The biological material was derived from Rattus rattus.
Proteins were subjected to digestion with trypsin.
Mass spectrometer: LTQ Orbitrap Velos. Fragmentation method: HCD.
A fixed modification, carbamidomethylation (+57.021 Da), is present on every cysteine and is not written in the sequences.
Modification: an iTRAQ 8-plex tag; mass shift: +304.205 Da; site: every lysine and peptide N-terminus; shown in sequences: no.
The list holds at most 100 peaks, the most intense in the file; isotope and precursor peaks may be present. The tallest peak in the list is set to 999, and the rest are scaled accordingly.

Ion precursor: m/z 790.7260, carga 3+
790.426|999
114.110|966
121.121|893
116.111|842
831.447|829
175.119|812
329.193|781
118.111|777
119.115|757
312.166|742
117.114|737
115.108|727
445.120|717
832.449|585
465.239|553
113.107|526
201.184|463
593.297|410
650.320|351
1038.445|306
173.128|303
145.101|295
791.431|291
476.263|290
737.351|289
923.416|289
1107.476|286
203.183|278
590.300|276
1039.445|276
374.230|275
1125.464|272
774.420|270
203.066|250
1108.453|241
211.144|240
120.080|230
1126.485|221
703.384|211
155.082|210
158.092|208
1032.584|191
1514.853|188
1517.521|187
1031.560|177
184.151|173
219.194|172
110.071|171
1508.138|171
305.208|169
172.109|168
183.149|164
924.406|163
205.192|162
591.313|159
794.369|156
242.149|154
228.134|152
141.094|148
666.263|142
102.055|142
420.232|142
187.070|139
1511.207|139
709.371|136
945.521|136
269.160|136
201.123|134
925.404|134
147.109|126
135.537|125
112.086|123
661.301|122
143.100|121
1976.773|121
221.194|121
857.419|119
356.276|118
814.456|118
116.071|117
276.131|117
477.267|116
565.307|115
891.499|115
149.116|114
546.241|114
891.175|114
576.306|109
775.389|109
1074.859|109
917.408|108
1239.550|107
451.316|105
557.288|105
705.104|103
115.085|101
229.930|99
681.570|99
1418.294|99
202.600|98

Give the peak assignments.
y1 175.119
y3 329.193
y4 476.263
y5 590.300
y6 703.384
y7 774.420
y8 831.447
y10 1031.560
b1 465.239
b2 593.297
b3 650.320
b4 737.351
b5 794.369
b6 923.416
b7 1038.445
b8 1125.464
y1-NH3 158.092
y3-NH3 312.166
b8-H2O 1107.476
b8-NH3 1108.453
a2 565.307
int PG 155.082
int SL-CO 173.128
int GE 187.070
int SL 201.123
int DS 203.066
int LN 228.134
int LGA 242.149
E immonium 102.055
R-NH3 immonium 112.086
tag ion 305.208
tag reporter 113.107
tag reporter 114.110
tag reporter 115.108
tag reporter 116.111
tag reporter 117.114
tag reporter 118.111
tag reporter 119.115
tag reporter 121.121
y4 iso1 477.267
y5 iso1 591.313
y8 iso1 832.449
b6 iso1 924.406
b6 iso2 925.404
b7 iso1 1039.445
b8 iso1 1126.485

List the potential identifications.
* CQGSGEDSLTSLGALNFPGR (99%)